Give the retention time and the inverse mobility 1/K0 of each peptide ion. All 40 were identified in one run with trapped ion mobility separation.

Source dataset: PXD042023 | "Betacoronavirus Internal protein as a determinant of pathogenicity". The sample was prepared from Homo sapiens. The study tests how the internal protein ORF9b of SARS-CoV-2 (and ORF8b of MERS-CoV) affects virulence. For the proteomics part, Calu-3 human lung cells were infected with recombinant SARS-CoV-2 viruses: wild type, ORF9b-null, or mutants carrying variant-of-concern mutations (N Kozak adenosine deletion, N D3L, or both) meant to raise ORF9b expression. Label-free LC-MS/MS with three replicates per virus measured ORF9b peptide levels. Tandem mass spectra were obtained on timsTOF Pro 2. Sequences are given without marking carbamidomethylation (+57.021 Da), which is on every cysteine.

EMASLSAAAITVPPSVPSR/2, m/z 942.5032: 41.5 min, 1/K0 1.158
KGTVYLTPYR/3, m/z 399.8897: 20.2 min, 1/K0 0.772
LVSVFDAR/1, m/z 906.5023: 27.9 min, 1/K0 1.002
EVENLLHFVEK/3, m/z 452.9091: 36.2 min, 1/K0 0.783
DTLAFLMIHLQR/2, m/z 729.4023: 47.7 min, 1/K0 1.076
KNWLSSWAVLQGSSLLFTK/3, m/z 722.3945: 51.7 min, 1/K0 1.003
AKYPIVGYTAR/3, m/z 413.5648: 22.7 min, 1/K0 0.782
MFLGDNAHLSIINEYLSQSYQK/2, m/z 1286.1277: 47.8 min, 1/K0 1.365
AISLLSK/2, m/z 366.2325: 24.7 min, 1/K0 0.730
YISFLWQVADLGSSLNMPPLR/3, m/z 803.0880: 57.4 min, 1/K0 1.022
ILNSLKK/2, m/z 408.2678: 10.2 min, 1/K0 0.770
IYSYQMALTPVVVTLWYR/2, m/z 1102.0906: 55.2 min, 1/K0 1.259
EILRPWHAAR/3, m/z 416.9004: 18.6 min, 1/K0 0.780
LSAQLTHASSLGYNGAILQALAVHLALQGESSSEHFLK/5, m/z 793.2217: 51.1 min, 1/K0 1.048
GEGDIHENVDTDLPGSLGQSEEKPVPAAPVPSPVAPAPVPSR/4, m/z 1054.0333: 40.7 min, 1/K0 1.036
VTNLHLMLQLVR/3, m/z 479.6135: 41.2 min, 1/K0 0.805
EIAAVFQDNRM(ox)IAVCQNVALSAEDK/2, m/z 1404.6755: 45.6 min, 1/K0 1.408
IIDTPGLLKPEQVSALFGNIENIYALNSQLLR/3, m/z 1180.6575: 57.5 min, 1/K0 1.146
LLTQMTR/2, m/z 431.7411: 19.0 min, 1/K0 0.798
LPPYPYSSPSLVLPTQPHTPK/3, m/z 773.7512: 40.4 min, 1/K0 1.062
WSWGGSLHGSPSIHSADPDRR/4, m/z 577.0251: 27.6 min, 1/K0 0.885
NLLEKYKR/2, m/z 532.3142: 24.2 min, 1/K0 0.896
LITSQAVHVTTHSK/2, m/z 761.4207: 15.4 min, 1/K0 1.096
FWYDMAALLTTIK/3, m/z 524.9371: 55.0 min, 1/K0 0.836
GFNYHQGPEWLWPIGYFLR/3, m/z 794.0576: 55.1 min, 1/K0 0.937
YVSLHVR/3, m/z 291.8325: 15.8 min, 1/K0 0.692
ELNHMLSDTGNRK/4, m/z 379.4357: 13.6 min, 1/K0 0.735
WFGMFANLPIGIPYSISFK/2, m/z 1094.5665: 58.2 min, 1/K0 1.219
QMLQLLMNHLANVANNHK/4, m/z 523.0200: 42.8 min, 1/K0 0.809
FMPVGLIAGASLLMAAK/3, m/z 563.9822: 55.0 min, 1/K0 0.922
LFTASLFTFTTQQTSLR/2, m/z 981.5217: 50.2 min, 1/K0 1.287
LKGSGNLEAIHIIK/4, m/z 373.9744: 26.2 min, 1/K0 0.772
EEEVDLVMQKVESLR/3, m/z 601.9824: 32.6 min, 1/K0 0.922
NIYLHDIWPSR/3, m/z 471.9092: 37.9 min, 1/K0 0.792
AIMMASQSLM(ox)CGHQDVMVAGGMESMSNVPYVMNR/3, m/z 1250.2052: 45.0 min, 1/K0 1.418
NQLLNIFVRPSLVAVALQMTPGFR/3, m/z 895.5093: 55.9 min, 1/K0 1.142
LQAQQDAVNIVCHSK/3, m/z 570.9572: 25.1 min, 1/K0 0.849
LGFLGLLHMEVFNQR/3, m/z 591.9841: 51.1 min, 1/K0 0.878
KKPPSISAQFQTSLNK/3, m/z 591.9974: 22.4 min, 1/K0 0.816
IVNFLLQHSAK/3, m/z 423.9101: 30.4 min, 1/K0 0.755